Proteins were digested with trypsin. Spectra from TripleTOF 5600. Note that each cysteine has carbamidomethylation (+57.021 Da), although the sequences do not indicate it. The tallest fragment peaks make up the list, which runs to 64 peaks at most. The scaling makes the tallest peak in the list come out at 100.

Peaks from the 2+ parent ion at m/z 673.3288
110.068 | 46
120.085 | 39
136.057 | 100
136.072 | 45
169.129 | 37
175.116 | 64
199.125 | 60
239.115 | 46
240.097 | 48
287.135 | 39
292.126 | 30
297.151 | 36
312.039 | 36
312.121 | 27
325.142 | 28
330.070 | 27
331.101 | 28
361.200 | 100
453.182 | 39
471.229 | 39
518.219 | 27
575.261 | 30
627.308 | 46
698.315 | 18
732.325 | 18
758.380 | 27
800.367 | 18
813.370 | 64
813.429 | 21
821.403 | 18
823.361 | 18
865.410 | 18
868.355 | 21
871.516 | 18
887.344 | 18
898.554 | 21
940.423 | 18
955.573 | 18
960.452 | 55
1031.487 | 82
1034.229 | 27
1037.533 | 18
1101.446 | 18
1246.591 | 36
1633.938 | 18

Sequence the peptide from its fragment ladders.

At charge 2+, a precursor m/z of 673.3288 gives a neutral mass of 1344.643 Da.

y ladder (C-terminus first), start = water + proton (19.018):
y1 175.116: +156.098 = R
y2 361.200: +186.084 = W
y4 627.308: +266.108 = a gap that fits E + H (order open)
y5 813.370: +186.062 = W
y6 960.452: +147.082 = F
y7 1031.487: +71.035 = A
y9 1246.591: +215.104 = a gap that fits N + T, or Q + S (order open)
Subtracting the last y ion from MH+: 99.06 = V

The steps fix V<215.104>AFW<266.108>WR, where a mass stands for residues that they leave open.

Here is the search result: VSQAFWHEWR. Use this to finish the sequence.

Gap 215.104 -> SQ (215.091)
Gap 266.108 -> HE (266.102)
The peptide's calculated mass is 1344.636 Da.

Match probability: 0.99
Fragment annotation: y2 at 361.200, y7 at 1031.487, y5 at 813.370, y1 at 175.116, y6 at 960.452, y4 at 627.308, SQA internal at 287.135, b3-18 at 297.151, y9 at 1246.591